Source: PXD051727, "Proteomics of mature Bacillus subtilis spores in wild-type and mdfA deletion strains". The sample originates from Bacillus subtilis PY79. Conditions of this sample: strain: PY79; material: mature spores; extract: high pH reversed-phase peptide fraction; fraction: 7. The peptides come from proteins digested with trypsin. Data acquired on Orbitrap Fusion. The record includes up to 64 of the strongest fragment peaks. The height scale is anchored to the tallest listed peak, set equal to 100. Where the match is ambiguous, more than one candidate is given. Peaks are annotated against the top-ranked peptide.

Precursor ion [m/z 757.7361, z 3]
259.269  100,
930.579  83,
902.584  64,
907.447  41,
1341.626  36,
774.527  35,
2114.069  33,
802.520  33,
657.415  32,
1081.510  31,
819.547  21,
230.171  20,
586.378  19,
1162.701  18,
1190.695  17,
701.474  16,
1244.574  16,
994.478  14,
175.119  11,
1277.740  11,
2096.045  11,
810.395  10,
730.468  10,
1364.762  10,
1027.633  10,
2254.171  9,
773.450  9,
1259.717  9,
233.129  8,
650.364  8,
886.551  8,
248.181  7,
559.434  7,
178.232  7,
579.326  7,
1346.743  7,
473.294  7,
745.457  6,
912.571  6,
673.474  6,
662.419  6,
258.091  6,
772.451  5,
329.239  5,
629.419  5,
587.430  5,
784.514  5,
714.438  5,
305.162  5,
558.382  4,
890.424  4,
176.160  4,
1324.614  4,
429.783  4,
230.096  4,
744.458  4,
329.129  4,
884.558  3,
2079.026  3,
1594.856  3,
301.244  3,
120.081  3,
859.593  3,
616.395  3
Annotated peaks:
y1: 175.119
y5: 579.326
y6: 650.364
y7: 810.395
y8: 907.447
y9: 994.478
y10: 1081.510
y11: 1244.574
y12: 1341.626
b1: 587.430
b2: 701.474
b3: 802.520
b4: 930.579
b5: 1027.633
b6: 1190.695
b7: 1277.740
b8: 1364.762
y2-NH3: 305.162
y8-NH3: 890.424
b3-H2O: 784.514
b4-H2O: 912.571
b7-H2O: 1259.717
b8-H2O: 1346.743
a1: 559.434
a2: 673.474
a3: 774.527
a4: 902.584
a6: 1162.701
int(PC(cam)-CO): 230.096
int(PC(cam)): 258.091
int(PC(cam)A): 329.129
immonium F: 120.081
whole tag: 230.171
Top hit: (tmt)-K(tmt)NTQPYSSPC(cam)AGSIFR, 0.99
Chemical formula: C94[13C]8H161N25[15N]2O29S | Mass error: -0.8 ppm | Share of listed intensity explained: 61% | Bonds covered: 12 of 15 | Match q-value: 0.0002 | From protein: UDP-N-acetylenolpyruvoylglucosamine reductase (murB, P18579) | Residues: 213-228 | Taxon: Bacillus subtilis | Precursor neutral mass: 2270.186 Da